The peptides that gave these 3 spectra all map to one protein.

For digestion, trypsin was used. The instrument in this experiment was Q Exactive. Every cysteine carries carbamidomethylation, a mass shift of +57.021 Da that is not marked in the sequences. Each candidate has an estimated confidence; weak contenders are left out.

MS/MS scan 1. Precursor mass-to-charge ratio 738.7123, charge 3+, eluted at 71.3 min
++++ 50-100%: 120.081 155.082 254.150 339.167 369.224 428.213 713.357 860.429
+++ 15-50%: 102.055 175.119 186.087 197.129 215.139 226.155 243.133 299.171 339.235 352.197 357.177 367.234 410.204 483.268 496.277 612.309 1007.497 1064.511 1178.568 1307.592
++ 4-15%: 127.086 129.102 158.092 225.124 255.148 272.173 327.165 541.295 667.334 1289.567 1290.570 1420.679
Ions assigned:
  339.167 b3-H2O
  860.429 y7
  120.081 immonium F
  369.224 y3
  254.150 PGV internal
  713.357 y6
  428.213 b4
  155.082 PG internal
  352.197 y3-NH3
  1064.511 y9
  483.268 y4
  357.177 b3
  410.204 b4-H2O
  215.139 a2
  1007.497 y8
  1307.592 y11
  1178.568 y10
  186.087 NA internal
  612.309 y5
  175.119 y1
  243.133 b2
  496.277 PGVIE internal
  367.234 IPGV internal
  102.055 a1
  299.171 LNA internal
  225.124 b2-H2O
  272.173 y2
  1420.679 y12
  541.295 b5
  1290.570 y11-NH3
  158.092 y1-NH3
  1289.567 y11-H2O
  127.086 PG-CO internal
  255.148 y2-NH3
First choice: ELNAIPGVIENGFFTENPPR
Reliability: confident
Alternative assignments: n/a

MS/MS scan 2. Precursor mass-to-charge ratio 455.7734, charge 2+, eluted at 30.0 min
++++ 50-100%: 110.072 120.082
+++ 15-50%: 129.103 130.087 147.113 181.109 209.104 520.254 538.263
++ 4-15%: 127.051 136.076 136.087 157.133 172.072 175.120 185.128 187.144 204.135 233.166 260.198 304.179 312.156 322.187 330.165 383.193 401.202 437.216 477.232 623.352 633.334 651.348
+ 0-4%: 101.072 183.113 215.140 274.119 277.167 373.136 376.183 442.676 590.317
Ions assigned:
  110.072 immonium H
  209.104 b2
  130.087 y1-NH3
  129.103 y1-H2O
  147.113 y1
  538.263 b5
  520.254 b5-H2O
  181.109 a2
  260.198 y2
  437.216 b4
  651.348 b6
  633.334 b6-H2O
  322.187 b3
  304.179 b3-H2O
  312.156 IDT-H2O internal
  330.165 IDT internal
  401.202 AIDT internal
  185.128 AI internal
  623.352 a6
  157.133 AI-CO internal
  187.144 TL-CO internal
  215.140 TL internal
First choice: HAIDTLIK
Reliability: confident
Alternative assignments: n/a

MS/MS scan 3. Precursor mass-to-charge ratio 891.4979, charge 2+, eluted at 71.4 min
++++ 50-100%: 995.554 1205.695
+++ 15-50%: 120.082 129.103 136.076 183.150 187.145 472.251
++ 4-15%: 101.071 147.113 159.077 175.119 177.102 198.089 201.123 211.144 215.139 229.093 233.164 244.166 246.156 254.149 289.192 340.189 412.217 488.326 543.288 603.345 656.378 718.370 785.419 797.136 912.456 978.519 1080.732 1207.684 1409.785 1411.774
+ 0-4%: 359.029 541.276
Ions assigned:
  1205.695 y11
  995.554 y9
  120.082 immonium F
  187.145 a2
  183.150 PL-CO internal
  472.251 y4
  175.119 y1
  543.288 y5
  246.156 y2
  211.144 PL internal
  215.139 b2
  785.419 y7
  244.166 a3
  412.217 b5-H2O
  159.077 GT internal
  340.189 PIE internal
  603.345 y11(2+)
  254.149 b3-H2O
  656.378 y6
  1409.785 y13
  978.519 y9-NH3
First choice: TLGTGFPLPIEIAPEAR
Reliability: confident
Alternative assignments: n/a

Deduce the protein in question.
Ribose-5-phosphate isomerase A (rpiA, A0A0B7H081, Treponema phagedenis).

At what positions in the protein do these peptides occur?
HAIDTLIK (17-24), TLGTGFPLPIEIAPEAR (142-158), ELNAIPGVIENGFFTENPPR (211-230).

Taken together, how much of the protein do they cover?
45/243 residues (19%).